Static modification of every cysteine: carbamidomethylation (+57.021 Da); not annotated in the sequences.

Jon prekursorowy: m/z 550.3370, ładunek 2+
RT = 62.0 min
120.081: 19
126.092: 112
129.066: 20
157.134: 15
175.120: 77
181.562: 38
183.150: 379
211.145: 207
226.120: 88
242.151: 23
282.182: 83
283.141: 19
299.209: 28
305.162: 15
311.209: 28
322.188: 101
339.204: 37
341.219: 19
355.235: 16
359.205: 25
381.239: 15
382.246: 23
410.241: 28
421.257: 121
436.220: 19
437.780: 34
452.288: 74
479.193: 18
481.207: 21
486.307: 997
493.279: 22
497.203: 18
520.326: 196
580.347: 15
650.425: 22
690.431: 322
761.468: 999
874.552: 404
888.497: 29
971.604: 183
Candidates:
1) GAPLAK(+42.01)VVFR | 0.99
Elemental formula: C52H86N14O12
Precursor error: +4.1 ppm
Explained intensity: 95%
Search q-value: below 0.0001
Protein: Large ribosomal subunit protein uL2B (RPL2B, P0CX46)
Location: 55-64
Neutral mass: 1098.659 Da
Residues the ladder does not order: G1-A2
Ions assigned: y1 = 175.120, y2 = 322.188, y3 = 421.257, y4 = 520.326, y5 = 690.431, y6 = 761.468, y6^2 = 381.239, y7 = 874.552, y7^2 = 437.780, y8 = 971.604, y8^2 = 486.307, b2 = 129.066, b3 = 226.120, b4 = 339.204, b5 = 410.241, b6 = 580.347, y2-NH3 = 305.162, a4 = 311.209, a5 = 382.246, internal-PL-CO = 183.150, internal-PL = 211.145, internal-AK(+42.01) = 242.151, internal-APL = 282.182, internal-AK(+42.01)V = 341.219, internal-LAK(+42.01) = 355.235, internal-PLAK(+42.01) = 452.288, internal-PLAK(+42.01)VV = 650.425, imm F = 120.081, imm K(ac)-NH3 = 126.092

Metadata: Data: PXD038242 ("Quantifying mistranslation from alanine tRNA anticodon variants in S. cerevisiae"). organism=Saccharomyces cerevisiae. Sample details: material: cells; medium: medium lacking leucine and uracil. The digest was prepared with trypsin. Fragment spectra were generated by HCD and measured on Orbitrap Eclipse.